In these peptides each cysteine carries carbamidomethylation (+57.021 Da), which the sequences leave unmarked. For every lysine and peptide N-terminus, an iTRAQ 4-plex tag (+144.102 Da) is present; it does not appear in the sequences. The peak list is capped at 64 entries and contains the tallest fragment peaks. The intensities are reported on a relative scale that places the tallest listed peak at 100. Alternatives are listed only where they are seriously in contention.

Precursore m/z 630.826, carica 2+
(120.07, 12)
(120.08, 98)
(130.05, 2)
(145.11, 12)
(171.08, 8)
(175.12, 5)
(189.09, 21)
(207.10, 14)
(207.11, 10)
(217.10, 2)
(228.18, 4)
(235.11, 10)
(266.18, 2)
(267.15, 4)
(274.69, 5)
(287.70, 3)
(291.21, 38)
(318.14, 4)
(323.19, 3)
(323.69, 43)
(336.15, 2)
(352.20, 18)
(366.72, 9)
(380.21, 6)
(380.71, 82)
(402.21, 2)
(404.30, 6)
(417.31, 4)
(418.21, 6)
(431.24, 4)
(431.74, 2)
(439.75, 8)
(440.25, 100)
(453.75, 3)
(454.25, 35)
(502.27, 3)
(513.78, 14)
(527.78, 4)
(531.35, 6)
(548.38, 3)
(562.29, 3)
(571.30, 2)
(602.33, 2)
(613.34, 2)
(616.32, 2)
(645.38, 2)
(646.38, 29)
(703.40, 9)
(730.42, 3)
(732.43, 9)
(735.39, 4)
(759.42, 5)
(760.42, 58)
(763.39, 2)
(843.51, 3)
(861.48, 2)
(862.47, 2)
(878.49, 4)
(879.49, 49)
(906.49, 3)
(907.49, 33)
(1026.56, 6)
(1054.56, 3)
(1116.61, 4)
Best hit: KNDGGFFST
Match probability: 0.99
Modified residues: only the fixed ones
Molecular formula: C51[13C]6H85N13[15N]2O17
Calculated mass: 1259.6390 Da
Explained intensity: 62%
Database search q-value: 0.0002
Protein match: Cilia- and flagella-associated protein 276 (Cfap276, Q9DAD0)
Protein's organism: Mus musculus
Neutral mass: 1259.637 Da
Residues whose order the peaks leave open: none
Peak annotations: y1 120.07, y2 207.10, b1 417.31, b2 531.35, b3 646.38, b4 703.40, b4++ 352.20, b5 760.42, b5++ 380.71, b6 907.49, b6++ 454.25, b7 1054.56, b7++ 527.78, b8++ 571.30, y2-H2O 189.09, y3-H2O 336.15, b8-H2O++ 562.29, a5 732.43, a6 879.49, a7 1026.56, int. FS-CO 207.11, int. FS-H2O 217.10, int. FS 235.11, Imm-F 120.08, tag ion 145.11

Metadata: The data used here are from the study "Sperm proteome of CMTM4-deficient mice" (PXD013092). The sample was obtained from Mus musculus. Conditions of this sample: material: sperm; itraq mix: Cmtm4 knockout and wild type. For digestion, trypsin was used. Mass spectrometer used: Q Exactive.